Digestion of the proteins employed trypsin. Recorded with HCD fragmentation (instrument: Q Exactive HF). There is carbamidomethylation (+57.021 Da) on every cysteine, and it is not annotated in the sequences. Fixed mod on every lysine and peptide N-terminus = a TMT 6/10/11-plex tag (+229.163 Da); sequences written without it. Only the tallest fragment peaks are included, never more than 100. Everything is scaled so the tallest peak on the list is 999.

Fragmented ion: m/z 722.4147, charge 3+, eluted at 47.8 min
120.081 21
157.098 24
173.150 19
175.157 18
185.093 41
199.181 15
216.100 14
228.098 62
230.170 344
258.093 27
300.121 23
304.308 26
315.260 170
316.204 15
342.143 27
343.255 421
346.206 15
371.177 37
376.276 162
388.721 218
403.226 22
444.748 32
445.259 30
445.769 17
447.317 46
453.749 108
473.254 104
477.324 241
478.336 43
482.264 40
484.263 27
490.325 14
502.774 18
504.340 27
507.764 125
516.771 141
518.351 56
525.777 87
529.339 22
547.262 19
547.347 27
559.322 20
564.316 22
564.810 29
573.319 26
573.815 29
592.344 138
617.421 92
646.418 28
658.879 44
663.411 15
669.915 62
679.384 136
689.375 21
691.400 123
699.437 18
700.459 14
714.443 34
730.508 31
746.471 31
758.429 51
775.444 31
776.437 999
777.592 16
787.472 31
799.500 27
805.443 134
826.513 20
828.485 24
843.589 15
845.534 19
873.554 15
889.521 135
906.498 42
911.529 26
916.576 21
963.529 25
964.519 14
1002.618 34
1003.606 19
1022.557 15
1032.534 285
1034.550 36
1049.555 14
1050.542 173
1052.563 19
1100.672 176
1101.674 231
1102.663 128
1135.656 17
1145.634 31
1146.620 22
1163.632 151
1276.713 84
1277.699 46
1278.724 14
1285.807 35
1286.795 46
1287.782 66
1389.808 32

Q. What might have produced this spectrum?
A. TFNVNTGSLLLPSDTK
Est. probability: 99%

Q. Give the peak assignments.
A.
- y1, 376.276
- y2, 477.324
- y3, 592.344
- y4, 679.384
- y5, 776.437
- y5++, 388.721
- y6, 889.521
- y6++, 445.259
- y7, 1002.618
- b4, 691.400
- b5, 805.443
- b6, 906.498
- b8, 1050.542
- b9, 1163.632
- b10, 1276.713
- b11, 1389.808
- y5-H2O, 758.429
- b8-H2O, 1032.534
- b9-H2O, 1145.634
- internal PS-CO, 157.098
- internal PS, 185.093
- internal NT, 216.100
- internal PSD, 300.121
- imm F, 120.081
- tag ion, 230.170
Looks chimeric with: LWAVELQK [z=2] - b2 529.339, y3 617.421, b4 699.437, b5 828.485, y5 845.534